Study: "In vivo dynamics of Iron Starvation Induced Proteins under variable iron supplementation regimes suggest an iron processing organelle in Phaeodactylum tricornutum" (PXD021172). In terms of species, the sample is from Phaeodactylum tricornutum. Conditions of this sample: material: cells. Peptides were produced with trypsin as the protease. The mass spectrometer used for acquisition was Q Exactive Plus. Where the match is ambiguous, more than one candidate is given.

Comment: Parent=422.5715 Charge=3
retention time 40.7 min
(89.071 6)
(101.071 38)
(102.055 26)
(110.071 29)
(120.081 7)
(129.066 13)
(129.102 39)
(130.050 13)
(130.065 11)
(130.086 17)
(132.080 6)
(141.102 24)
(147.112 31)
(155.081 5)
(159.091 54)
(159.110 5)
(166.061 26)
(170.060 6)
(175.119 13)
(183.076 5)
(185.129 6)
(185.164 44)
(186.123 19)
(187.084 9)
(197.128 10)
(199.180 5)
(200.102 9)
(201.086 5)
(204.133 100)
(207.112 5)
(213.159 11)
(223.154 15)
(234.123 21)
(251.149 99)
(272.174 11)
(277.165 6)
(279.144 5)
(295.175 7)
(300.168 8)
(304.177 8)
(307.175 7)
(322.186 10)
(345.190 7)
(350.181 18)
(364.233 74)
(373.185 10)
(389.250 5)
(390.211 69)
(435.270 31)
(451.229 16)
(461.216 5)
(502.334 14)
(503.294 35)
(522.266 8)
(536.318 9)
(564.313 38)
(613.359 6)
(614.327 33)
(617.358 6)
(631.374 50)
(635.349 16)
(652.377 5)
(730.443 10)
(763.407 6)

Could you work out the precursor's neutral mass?
Neutral mass = 3 × (m/z − 1.00728) = 1264.693 Da.

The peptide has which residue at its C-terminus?
Lysine, symbol K.

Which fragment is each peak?
204.13 y2; 251.15 b2; 364.23 b3; 390.21 y3; 159.09 imm(W); 129.10 y1-H2O; 564.31 b5; 101.07 imm(Q); 503.29 y4; 614.33 y5-NH3; 435.27 b4; 147.11 y1; 110.07 imm(H); 102.06 imm(E); 186.12 y2-H2O; 130.09 y1-NH3; 635.35 b6; 451.23 int. HLAE; 223.15 a2; 272.17 int. LW-CO; 322.19 int. HLA; 373.19 y3-NH3; 200.10 int. AQ; 536.32 a5; 300.17 int. LW; 185.13 int. LA; 763.41 b7; 201.09 int. AE; 183.08 int. AE-H2O

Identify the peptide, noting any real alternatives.
IHLAEAQLWGK [0.99]
Probable co-eluting peptide: LVELLTR, 2+, precursor 422.27. Ions: 175.12 y1; 213.16 b2; 389.25 y3; 502.33 y4; 631.37 y5; 730.44 y6